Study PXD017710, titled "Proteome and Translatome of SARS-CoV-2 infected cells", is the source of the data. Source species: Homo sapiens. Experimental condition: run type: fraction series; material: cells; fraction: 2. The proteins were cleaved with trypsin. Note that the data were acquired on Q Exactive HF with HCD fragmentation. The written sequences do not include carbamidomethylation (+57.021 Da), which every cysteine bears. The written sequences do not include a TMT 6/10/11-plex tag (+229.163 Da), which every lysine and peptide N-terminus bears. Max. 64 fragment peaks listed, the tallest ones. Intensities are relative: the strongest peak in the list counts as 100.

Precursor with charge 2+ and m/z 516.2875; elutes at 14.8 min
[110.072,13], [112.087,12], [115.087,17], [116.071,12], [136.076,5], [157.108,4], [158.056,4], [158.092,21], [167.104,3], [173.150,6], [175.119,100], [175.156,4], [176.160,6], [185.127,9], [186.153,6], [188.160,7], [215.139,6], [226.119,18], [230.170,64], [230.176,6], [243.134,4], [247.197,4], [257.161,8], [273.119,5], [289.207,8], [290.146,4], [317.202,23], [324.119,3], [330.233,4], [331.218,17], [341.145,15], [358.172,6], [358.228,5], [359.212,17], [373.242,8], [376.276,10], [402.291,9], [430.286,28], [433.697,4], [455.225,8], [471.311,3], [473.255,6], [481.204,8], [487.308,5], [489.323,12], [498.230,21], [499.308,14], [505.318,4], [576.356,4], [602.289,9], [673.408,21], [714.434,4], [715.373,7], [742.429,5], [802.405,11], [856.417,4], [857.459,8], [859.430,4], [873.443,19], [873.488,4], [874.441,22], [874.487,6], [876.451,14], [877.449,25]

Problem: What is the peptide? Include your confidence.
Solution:
* SLSPQDR, 85%
* none of these, 15%

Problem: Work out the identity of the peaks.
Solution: y1 at 175.119, y2 at 290.146, y5 at 602.289, y6 at 715.373, b1 at 317.202, b2 at 430.286, b5 at 742.429, b6 at 857.459, y1-H2O at 157.108, y1-NH3 at 158.092, y2-NH3 at 273.119, y4-NH3 at 498.230, b3-H2O at 499.308, a1 at 289.207, a2 at 402.291, a3 at 489.323, a5 at 714.434, int PQD at 341.145, immonium R-NH3 at 112.087, tag ion at 230.170